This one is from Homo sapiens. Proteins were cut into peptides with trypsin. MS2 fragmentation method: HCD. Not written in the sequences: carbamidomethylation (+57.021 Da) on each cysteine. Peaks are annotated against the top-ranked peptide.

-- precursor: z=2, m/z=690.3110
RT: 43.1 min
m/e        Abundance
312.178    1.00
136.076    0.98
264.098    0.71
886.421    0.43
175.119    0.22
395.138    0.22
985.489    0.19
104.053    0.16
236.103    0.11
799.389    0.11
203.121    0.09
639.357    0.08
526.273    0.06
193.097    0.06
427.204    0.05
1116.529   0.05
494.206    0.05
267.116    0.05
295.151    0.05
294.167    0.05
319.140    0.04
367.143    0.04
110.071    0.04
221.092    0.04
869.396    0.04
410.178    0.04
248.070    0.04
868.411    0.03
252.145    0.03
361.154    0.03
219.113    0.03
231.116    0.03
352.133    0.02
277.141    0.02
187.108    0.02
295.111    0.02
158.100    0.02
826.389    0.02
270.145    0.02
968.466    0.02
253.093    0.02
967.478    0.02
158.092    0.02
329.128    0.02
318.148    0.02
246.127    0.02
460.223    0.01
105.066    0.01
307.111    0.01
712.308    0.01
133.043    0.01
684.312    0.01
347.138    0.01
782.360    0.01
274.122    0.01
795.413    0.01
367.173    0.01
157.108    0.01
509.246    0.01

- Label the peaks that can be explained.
  y1 +R at 175.119, y2 +H at 312.178, y3 +D at 427.204, y4 +V at 526.273, y5 +L at 639.357, y6 +C at 799.389, y7 +S at 886.421, y8 +V at 985.489, y9 +M at 1116.529, b2 +[Carbamyl]-GY at 264.098, b3 +M at 395.138, b4 +V at 494.206, y1-18 at 157.108, y1-17 at 158.092, y2-18 at 294.167, y2-17 at 295.151, y3-17 at 410.178, y4-17 at 509.246, y6-17 at 782.360, y7-18 at 868.411, y7-17 at 869.396, y8-18 at 967.478, y8-17 at 968.466, a2 at 236.103, a3 at 367.143, internal VS at 187.108, internal MV-28 at 203.121, internal MV at 231.116, internal CL-28 at 246.127, internal SC at 248.070, internal DH at 253.093, internal YM-28 at 267.116, internal CL at 274.122, internal YM at 295.111, internal MVS at 318.148, internal VSC-18 at 329.128, internal VSC at 347.138, internal SCL at 361.154, internal VSCL at 460.223, Imm-M at 104.053, Imm-H at 110.071, Imm-C(cam) at 133.043, Imm-Y at 136.076

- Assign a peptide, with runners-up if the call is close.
  [Carbamyl]-GYMVSCLVDHR
Certainty: secure

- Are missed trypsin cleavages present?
  No.

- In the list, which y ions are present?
  y1, y2, y3, y4, y5, y6, y7, y8 and y9.

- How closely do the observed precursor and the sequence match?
  Error -3.4 ppm vs. calculated m/z 690.3134.

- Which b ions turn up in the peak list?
  b2, b3 and b4.